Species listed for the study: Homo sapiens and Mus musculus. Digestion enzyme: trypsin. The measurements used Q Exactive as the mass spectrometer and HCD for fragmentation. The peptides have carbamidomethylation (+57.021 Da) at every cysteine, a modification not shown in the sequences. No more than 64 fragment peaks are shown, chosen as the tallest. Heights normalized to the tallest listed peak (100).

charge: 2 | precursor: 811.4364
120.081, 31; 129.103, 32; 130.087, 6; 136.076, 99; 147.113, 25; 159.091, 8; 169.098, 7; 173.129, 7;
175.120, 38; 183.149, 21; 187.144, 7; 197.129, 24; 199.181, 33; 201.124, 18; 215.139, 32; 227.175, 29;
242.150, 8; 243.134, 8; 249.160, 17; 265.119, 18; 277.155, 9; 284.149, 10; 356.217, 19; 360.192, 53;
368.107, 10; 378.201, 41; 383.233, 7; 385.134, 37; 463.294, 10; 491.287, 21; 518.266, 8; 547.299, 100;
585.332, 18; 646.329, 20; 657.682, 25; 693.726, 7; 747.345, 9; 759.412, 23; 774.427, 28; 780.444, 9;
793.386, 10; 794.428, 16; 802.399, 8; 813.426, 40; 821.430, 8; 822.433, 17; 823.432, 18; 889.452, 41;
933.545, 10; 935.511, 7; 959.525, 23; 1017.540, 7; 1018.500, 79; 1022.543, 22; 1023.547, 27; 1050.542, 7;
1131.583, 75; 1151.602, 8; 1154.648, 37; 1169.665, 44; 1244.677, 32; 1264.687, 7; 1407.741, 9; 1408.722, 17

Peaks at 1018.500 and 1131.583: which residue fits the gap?
With a residue mass of 113.084, leucine or isoleucine (L/I) matches the gap of 113.083.

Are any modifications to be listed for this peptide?
Modifications to report: none.

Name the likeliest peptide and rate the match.
ITYLLEDNLPQFR
Confidence in the match: very strong, 99%

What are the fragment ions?
imm. F at 120.08, imm. Y at 136.08, y1 at 175.12, a2 at 187.14, b2-H2O at 197.13, int(LL-CO) at 199.18, b2 at 215.14, int(LL) at 227.18, int(LE) at 243.13, int(YL-CO) at 249.16, int(TY) at 265.12, int(YL) at 277.16, int(LLE) at 356.22, b3-H2O at 360.19, b3 at 378.20, a4 at 463.29, b4 at 491.29, y4 at 547.30, y6 at 774.43, y7 at 889.45, y8 at 1018.50, y9 at 1131.58, y10 at 1244.68, y11 at 1407.74